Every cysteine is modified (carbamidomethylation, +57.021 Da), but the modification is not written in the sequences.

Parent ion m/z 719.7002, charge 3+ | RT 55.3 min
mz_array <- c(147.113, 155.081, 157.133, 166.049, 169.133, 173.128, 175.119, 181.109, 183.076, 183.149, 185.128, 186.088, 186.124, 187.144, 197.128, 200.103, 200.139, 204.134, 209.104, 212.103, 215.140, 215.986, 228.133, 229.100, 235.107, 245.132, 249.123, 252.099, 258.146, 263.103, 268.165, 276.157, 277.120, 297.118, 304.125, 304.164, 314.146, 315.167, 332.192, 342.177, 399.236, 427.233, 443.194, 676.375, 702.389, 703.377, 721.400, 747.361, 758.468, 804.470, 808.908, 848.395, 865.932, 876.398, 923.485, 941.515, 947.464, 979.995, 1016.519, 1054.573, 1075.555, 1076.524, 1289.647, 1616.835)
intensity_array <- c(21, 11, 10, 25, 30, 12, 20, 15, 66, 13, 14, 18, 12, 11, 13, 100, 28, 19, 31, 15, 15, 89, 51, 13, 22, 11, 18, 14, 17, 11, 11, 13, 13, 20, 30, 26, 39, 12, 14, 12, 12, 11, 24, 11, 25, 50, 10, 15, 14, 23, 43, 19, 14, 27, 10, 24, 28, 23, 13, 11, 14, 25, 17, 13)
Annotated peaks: 147.113 y1 +K, 276.157 y2 +E, 848.395 y7, 947.464 y8 +V, 1075.555 y9 +K, 1289.647 y11 +DV, 1616.835 y14 +PMV, 808.908 y14²⁺, 865.932 y15²⁺ +N, 200.103 b2 +AQ, 314.146 b3 +N, 427.233 b4 +L, 258.146 y2-H2O, 183.076 b2-NH3, 297.118 b3-NH3, 399.236 a4, 342.177 internal-NLN, 443.194 internal-PMVD
Putative peptide: AQNLNPMVDVKVDTENIEK, probability 99%
Chemical formula: C91H153N25O33S
Bonds covered: 10 of 18
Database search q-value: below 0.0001
Protein match: SUMO-activating enzyme subunit 1 (SAE1, A2VE14)
Location: 99-117
Species: Bos taurus

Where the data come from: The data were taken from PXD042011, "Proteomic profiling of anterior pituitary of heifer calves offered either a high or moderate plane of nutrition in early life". This one is from Bos taurus. Conditions of this sample: material: anterior pituitary; time: 21 weeks of age. Digest: trypsin. Measured on Q Exactive HF (HCD).